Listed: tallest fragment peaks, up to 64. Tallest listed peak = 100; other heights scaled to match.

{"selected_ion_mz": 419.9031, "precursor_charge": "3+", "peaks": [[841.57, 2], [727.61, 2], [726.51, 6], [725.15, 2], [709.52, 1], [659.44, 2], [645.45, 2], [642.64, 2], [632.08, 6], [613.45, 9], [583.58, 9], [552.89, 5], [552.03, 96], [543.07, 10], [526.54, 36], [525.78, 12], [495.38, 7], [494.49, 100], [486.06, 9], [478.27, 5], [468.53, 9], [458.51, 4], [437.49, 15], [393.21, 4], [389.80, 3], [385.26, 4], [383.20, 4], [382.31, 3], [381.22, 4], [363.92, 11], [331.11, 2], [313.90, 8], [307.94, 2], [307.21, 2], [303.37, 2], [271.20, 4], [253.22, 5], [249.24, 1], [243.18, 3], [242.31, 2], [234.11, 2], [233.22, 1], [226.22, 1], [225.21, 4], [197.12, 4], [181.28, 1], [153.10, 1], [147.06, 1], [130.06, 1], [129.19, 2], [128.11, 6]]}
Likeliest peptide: (ac)-LDNFINRPVK (85%)
Molecular formula: C57H92N16O16; Calculated monoisotopic mass: 1256.6877 Da; Backbone bonds with an ion: 6 of 9; From protein: Bifunctional ligase/repressor BirA (birA, P06709); Protein positions: 268-277; Organism: Escherichia coli; Order taken from the database: N6-R7, P8-K10
Matched peaks: 613.45 -> y(5); 307.21 -> y(5)(2+); 726.51 -> y(6); 363.92 -> y(6)(2+); 437.49 -> y(7)(2+); 494.49 -> y(8)(2+); 552.03 -> y(9)(2+); 271.20 -> b(2); 385.26 -> b(3); 645.45 -> b(5); 458.51 -> b(7)(2+); 486.06 -> y(8)-NH3(2+); 543.07 -> y(9)-H2O(2+); 253.22 -> b(2)-H2O; 128.11 -> a(1); 727.61 -> y(6)+i

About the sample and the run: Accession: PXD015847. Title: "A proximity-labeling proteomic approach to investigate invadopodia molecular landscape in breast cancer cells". Sample species: Homo sapiens. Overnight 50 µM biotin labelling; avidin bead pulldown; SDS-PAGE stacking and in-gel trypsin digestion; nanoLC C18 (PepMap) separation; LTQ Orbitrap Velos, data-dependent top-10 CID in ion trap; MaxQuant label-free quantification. Recorded for this sample: strain: MDA-MB-231; material: cells; extract: avidin pulldown of biotinylated proteins. The digestion used trypsin. Analysis was carried out on LTQ Orbitrap Velos. Expect fragment mass errors of up to 0.5 m/z.